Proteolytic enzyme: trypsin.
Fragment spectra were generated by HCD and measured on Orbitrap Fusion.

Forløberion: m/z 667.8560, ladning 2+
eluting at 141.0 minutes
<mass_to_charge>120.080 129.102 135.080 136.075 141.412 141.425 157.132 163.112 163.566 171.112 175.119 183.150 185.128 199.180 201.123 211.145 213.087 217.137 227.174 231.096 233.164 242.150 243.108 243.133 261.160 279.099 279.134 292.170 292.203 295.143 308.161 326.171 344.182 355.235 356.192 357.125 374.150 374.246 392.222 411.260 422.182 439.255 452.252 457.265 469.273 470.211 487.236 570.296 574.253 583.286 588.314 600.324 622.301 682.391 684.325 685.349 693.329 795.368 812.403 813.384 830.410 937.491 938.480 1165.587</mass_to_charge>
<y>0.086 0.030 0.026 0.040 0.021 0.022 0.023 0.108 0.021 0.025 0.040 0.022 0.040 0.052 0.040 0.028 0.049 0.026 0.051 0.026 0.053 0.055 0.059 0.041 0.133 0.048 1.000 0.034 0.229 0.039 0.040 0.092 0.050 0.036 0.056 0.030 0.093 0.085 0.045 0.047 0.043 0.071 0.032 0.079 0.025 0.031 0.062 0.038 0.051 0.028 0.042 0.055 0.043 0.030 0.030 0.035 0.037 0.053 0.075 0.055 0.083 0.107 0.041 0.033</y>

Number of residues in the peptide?
11 amino acid residues.

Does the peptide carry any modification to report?
No, there is none to report.

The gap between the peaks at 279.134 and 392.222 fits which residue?
The difference is 113.088, which corresponds to leucine or isoleucine (L/I), residue mass 113.084.

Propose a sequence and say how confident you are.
{"ETIIMNQILPY": "99%"}

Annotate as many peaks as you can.
| m/z | ion |
|---|---|
| 136.075 | Y immonium |
| 183.150 | internal LP-CO |
| 199.180 | internal II-CO |
| 211.145 | internal LP |
| 213.087 | b2-H2O+ |
| 227.174 | internal II |
| 231.096 | b2+ |
| 242.150 | internal QI |
| 243.108 | internal NQ |
| 279.134 | y2+ |
| 326.171 | b3-H2O+ |
| 344.182 | b3+ |
| 355.235 | internal QIL |
| 356.192 | internal NQI |
| 374.150 | internal MNQ |
| 392.222 | y3+ |
| 439.255 | b4-H2O+ |
| 457.265 | b4+ |
| 487.236 | internal IMNQ |
| 570.296 | b5-H2O+ |
| 588.314 | b5+ |
| 812.403 | b7-H2O+ |
| 813.384 | b7-NH3+ |
| 830.410 | b7+ |

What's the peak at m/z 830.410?
m/z 830.410 represents b7+, namely the first 7 residues (ETIIMNQ), charge 1+.